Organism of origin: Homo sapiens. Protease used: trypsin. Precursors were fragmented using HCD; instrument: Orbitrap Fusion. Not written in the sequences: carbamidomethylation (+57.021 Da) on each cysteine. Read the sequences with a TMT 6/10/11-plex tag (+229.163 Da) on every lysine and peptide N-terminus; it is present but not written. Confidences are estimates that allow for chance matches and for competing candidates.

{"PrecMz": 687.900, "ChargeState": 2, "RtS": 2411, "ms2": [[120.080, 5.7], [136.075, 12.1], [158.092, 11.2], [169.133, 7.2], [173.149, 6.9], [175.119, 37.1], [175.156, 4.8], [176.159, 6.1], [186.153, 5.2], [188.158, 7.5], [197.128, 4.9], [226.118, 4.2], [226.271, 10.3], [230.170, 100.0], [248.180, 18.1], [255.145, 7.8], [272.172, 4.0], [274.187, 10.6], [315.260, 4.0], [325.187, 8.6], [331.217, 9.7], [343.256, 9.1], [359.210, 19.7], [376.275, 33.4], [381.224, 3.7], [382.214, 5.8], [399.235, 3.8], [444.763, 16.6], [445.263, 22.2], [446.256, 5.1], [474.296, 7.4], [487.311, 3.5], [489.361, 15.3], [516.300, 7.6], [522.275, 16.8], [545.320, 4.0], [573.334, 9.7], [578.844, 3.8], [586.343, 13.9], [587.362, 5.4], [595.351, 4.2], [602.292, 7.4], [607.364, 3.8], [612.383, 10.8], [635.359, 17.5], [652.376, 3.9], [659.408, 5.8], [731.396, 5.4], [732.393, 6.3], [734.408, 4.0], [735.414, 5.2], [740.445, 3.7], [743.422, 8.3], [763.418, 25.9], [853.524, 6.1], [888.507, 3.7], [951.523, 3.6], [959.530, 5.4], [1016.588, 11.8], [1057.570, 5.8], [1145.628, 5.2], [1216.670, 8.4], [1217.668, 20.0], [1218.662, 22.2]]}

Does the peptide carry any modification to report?
No, there is none to report.

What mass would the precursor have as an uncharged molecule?
First m/z − 1.00728, then × 2: 1373.785 Da.

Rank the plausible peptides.
EYIQPVQLR (0.99)

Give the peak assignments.
mz,ion
230.170,intact tag
175.119,y1
763.418,b4
359.210,b1
635.359,b3
522.275,b2
136.075,imm(Y)
1016.588,y8
158.092,y1-NH3
612.383,y5
331.217,a1
325.187,int. QPV
853.524,y7
959.530,b6
595.351,y5-NH3
399.235,y3-NH3
607.364,a3
740.445,y6

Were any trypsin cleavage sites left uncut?
Missed cleavages: none.